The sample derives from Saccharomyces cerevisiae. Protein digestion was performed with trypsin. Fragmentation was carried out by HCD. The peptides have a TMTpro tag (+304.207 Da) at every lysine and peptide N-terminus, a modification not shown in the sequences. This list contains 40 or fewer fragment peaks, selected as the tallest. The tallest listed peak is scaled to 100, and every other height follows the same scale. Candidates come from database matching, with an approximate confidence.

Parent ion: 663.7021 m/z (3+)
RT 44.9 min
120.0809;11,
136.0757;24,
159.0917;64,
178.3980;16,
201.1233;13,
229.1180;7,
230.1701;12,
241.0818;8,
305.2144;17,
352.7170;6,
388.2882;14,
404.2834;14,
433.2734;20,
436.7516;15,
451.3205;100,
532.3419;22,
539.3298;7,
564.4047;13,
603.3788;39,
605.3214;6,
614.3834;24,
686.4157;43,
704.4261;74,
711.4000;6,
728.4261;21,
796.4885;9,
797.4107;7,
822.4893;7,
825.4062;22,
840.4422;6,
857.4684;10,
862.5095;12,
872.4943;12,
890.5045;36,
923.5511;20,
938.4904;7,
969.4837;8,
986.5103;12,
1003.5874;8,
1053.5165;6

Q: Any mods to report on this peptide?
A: None to report.

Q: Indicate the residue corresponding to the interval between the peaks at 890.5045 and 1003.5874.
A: Subtraction gives 113.0829, which matches the residue mass of leucine or isoleucine (L/I) (113.0841).

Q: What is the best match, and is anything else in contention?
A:
1. QVATWIEENYK (confidence 0.99)

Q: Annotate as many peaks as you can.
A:
136.0757 Imm-Y
159.0917 Imm-W
305.2144 cleaved tag
433.2734 b(1)
451.3205 y(1)
532.3419 b(2)
603.3788 b(3)
614.3834 y(2)
686.4157 b(4)-18
704.4261 b(4)
711.4000 y(3)-17
728.4261 y(3)
840.4422 y(4)-17
857.4684 y(4)
862.5095 a(5)
872.4943 b(5)-18
890.5045 b(5)
969.4837 y(5)-17
986.5103 y(5)
1003.5874 b(6)

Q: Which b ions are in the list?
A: b1, b2, b3, b4, b5 and b6.

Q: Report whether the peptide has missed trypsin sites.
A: Zero missed sites.